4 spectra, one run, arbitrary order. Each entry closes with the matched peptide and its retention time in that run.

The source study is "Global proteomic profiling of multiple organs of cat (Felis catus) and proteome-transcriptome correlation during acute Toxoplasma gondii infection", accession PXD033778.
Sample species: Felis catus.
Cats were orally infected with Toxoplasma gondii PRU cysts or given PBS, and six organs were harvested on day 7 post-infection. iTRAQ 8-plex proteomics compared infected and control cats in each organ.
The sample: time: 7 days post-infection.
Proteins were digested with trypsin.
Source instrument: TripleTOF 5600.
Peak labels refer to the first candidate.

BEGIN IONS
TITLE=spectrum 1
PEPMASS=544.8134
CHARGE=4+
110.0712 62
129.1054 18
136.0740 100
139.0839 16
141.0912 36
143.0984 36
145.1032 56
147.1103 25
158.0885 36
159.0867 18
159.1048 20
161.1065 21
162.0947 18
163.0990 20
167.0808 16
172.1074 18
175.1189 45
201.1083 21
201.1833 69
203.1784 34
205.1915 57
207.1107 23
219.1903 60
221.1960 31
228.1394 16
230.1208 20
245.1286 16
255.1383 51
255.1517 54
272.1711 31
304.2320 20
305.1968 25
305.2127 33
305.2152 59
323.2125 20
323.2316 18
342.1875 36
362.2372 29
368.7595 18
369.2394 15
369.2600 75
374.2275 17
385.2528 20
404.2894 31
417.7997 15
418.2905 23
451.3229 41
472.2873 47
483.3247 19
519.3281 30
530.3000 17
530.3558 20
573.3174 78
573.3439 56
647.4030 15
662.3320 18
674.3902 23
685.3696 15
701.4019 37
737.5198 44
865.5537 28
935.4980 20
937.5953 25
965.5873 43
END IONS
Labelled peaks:
175.12: y1 +R
272.17: y2 +P
385.25: y3 +L
472.29: y4 +S
573.34: y5 +T
701.40: y6 +Q
935.50: y8 +SF
737.52: b1 +(itraq8)-K(itraq8)
369.26: b1^2+
965.59: b3 +PM
937.60: a3
342.19: PML internal
136.07: Y immonium
305.21: whole tag
ID: (itraq8)-K(itraq8)PMLYSFQTSLPR
Assignment confidence: very strong, 99%
tR = 37.9 min

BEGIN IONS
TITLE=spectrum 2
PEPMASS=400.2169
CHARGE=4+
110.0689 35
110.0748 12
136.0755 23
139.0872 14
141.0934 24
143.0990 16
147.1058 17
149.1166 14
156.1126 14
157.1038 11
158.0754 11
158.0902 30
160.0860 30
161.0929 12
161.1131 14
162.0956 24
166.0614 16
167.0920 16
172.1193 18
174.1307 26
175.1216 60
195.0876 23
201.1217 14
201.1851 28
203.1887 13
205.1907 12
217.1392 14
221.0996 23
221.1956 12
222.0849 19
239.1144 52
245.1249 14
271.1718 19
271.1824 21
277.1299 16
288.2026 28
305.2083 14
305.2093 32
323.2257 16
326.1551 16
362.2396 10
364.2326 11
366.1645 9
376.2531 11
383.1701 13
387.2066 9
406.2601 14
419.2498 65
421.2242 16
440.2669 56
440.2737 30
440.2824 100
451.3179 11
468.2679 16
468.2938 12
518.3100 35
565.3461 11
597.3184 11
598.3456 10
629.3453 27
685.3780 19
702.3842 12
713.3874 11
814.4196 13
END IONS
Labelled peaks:
175.12: y1 +R
288.20: y2 +L
419.25: y3 +M
518.31: y4 +V
406.26: b1 +(itraq8)-T
158.09: y1-NH3
271.17: y2-NH3
629.35: y5-H2O
383.17: HSGT internal
110.07: H immonium
136.08: Y immonium
ID: (itraq8)-THSGTYEVMLR
Assignment confidence: strong, 90%
tR = 23.2 min

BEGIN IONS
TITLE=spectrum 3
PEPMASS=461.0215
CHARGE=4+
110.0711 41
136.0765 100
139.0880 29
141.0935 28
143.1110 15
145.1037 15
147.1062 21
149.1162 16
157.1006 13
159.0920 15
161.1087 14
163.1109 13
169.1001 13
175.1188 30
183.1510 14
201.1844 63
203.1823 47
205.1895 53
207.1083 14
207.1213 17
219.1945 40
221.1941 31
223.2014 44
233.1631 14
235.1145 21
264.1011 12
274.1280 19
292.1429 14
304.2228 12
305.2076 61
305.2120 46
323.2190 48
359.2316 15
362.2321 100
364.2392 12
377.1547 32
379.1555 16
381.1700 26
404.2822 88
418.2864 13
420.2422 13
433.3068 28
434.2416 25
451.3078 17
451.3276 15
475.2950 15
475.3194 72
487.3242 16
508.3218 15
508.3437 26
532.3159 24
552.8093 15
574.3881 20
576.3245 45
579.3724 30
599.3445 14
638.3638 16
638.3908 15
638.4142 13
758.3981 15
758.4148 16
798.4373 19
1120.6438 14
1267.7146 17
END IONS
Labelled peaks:
508.34: y2 +GK(itraq8)
579.37: y3 +A
552.81: y8^2+
404.28: b1 +(itraq8)-V
475.32: b2 +A
638.39: b3 +Y
433.31: y1-H2O
292.14: GPH internal
110.07: H immonium
136.08: Y immonium
305.21: whole tag
ID: (itraq8)-VAYVSFGPHAGK(itraq8)
Assignment confidence: very strong, 99%
tR = 30.7 min

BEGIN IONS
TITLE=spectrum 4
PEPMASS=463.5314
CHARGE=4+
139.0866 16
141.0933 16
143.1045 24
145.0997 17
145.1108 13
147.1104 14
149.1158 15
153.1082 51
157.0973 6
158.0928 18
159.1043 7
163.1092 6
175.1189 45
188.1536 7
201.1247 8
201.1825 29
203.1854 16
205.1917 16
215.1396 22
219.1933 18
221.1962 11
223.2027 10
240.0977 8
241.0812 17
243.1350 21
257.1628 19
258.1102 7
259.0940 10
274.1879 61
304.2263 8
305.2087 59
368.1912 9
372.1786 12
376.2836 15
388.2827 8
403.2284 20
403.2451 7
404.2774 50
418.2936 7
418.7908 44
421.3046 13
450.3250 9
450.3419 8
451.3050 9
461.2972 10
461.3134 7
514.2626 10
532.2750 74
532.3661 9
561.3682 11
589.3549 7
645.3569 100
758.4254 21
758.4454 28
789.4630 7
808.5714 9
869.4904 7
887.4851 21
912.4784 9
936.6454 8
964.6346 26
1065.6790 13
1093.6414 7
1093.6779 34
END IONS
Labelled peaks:
175.12: y1 +R
274.19: y2 +V
403.23: y3 +E
532.28: y4 +E
645.36: y5 +L
758.45: y6 +L
887.49: y7 +E
404.28: b1 +(itraq8)-V
418.79: b2^2+ +K(itraq8)
964.63: b3 +Q
1093.68: b4 +E
789.46: b8^2+
158.09: y1-NH3
257.16: y2-NH3
514.26: y4-H2O
376.28: a1
808.57: a2
936.65: a3
1065.68: a4
215.14: EL-CO internal
240.10: QE-H2O internal
241.08: EE-H2O internal
243.14: EL internal
258.11: QE internal
259.09: EE internal
372.18: LEE internal
561.37: K(itraq8)Q internal
ID: (itraq8)-VK(itraq8)QELLEEVR
Assignment confidence: very strong, 99%
tR = 35.6 min